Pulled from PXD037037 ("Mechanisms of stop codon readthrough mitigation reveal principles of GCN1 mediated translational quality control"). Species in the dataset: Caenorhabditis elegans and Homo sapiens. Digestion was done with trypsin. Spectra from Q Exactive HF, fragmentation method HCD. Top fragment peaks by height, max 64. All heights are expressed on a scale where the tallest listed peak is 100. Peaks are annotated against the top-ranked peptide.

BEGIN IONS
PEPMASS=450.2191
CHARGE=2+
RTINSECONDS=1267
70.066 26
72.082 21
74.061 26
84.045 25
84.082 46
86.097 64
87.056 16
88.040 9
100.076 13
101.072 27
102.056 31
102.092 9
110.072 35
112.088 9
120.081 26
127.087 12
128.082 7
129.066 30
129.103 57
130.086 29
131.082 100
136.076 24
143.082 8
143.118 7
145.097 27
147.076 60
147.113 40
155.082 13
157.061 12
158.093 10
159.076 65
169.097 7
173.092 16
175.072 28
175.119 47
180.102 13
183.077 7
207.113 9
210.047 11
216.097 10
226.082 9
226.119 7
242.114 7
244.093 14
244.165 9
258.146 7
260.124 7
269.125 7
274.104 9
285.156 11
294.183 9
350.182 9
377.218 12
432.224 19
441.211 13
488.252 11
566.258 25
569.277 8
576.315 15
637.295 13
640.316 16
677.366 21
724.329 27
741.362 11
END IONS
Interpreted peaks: 74.061: immonium T | 84.045: immonium Q-NH3 | 84.082: immonium K-NH3 | 101.072: immonium Q | 120.081: immonium F | 129.103: y1-H2O | 130.086: y1-NH3 | 131.082: a2 | 147.113: y1 | 159.076: b2 | 242.114: b3-H2O | 260.124: b3 | 294.183: y2 | 377.218: y3-CH4SO | 441.211: y3 | 569.277: y4 | 576.315: y5-CH4SO | 640.316: y5 | 677.366: y6-CH4SO | 724.329: y6-NH3 | 741.362: y6
Peptide call: SATAQM(+15.99)FK
Conf.: 0.99
PTMs: oxidation on M6; Formula: C38H62N10O13S; Calculated monoisotopic mass: 898.4219 Da; Precursor neutral mass: 898.424 Da; Order not shown by the fragments: S1-A2